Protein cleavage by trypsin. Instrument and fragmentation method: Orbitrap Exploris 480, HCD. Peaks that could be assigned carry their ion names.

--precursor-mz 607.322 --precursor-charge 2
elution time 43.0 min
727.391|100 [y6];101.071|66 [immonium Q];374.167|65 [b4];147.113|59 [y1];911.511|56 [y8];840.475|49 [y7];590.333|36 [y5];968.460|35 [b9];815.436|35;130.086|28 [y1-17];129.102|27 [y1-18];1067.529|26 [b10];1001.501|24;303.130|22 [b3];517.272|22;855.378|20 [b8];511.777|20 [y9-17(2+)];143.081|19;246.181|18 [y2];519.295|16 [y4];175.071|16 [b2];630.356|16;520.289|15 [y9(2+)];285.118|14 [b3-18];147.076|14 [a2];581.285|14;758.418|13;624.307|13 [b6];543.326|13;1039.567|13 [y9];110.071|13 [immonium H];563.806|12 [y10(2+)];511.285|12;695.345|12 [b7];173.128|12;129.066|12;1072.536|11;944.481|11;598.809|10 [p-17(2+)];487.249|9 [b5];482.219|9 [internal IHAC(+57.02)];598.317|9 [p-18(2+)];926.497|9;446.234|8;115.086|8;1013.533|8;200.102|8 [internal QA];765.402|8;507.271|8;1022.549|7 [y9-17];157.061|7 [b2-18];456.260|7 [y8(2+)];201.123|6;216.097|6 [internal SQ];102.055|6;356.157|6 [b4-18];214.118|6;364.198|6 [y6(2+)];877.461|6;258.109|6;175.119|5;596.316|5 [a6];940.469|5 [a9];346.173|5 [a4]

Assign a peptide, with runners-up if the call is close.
{"SSQAIHAC(+57.02)LVK": "secure"}
Further peaks fit a co-eluting peptide: AAAGEGQIAAAER [z=2] - 143.081 b2, 175.119 y1, 214.118 b3, 446.234 y4, 517.272 y5, 630.356 y6, 758.418 y7, 815.436 y8, 944.481 y9, 1001.501 y10, 1072.536 y11